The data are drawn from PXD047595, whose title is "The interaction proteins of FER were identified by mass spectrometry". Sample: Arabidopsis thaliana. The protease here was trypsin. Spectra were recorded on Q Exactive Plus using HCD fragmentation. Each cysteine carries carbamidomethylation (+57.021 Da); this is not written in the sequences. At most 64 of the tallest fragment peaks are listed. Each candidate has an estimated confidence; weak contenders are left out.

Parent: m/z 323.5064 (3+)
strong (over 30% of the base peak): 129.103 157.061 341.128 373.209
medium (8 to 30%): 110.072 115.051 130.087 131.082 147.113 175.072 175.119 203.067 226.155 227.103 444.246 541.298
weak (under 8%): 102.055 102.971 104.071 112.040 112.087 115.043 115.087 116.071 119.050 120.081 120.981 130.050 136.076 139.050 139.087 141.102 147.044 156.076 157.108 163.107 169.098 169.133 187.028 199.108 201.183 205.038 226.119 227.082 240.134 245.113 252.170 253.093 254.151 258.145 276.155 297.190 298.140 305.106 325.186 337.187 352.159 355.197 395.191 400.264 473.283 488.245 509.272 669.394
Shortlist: {"SDPKPAPEK": 0.99}
PTMs: none
Theoretical neutral mass: 967.4975 Da
Error: -0.1 ppm
Order taken from the database: S1-D2
Fragment ions: Imm-E at 102.055 | y1-H2O at 129.103 | y1-NH3 at 130.087 | y1 at 147.113 | a2 at 175.072 | b2 at 203.067 | y2-H2O at 258.145 | y2 at 276.155 | internal APE at 298.140 | y3-H2O at 355.197 | y3 at 373.209 | internal PAPE at 395.191 | y4 at 444.246 | y5 at 541.298 | y6 at 669.394